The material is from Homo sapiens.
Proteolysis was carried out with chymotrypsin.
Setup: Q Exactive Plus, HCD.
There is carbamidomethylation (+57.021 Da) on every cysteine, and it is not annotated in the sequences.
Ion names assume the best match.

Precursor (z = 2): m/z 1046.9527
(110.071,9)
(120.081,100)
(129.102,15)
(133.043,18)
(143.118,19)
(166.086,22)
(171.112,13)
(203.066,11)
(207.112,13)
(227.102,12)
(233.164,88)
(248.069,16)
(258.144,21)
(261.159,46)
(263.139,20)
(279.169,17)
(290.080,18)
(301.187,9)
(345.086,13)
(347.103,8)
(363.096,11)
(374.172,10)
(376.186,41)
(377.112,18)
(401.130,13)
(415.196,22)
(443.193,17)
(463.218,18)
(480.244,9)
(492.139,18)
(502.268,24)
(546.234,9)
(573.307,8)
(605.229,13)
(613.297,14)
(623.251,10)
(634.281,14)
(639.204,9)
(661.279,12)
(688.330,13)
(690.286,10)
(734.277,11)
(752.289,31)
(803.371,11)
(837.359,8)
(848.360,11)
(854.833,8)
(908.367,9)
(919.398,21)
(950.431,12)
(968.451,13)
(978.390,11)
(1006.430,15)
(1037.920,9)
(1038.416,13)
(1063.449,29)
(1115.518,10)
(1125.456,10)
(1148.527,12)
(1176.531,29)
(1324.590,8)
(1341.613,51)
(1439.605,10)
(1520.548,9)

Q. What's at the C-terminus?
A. Phenylalanine [F].

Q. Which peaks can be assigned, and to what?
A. [(120.081, "immonium F"), (233.164, "a2"), (1341.613, "y12"), (261.159, "b2"), (376.186, "b3"), (752.289, "b6"), (502.268, "internal-PEFK"), (166.086, "y1"), (258.144, "internal-SGI"), (143.118, "internal-GI-28"), (133.043, "immonium C(cam)"), (290.080, "internal-CE"), (377.112, "internal-SCE"), (463.218, "b4"), (492.139, "internal-DSCE"), (279.169, "y2"), (248.069, "internal-SC"), (688.330, "internal-PEFKAD"), (968.451, "y9"), (345.086, "internal-DSC-18"), (171.112, "internal-GI"), (227.102, "internal-EP"), (950.431, "y9-18"), (203.066, "internal-DS"), (978.390, "b8"), (734.277, "b6-18"), (363.096, "internal-DSC"), (374.172, "internal-PEF"), (1439.605, "b12"), (623.251, "b5"), (1115.518, "y10"), (1125.456, "b9"), (908.367, "y16-17^2"), (1324.590, "b11"), (347.103, "internal-ADC"), (573.307, "internal-PEFKA")]

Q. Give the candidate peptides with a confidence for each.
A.
1. FLDSCEPEFKADCASGIF | confident

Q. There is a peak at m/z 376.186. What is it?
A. The annotation at m/z 376.186 is b3, which stands for the first 3 residues (FLD), charge 1+.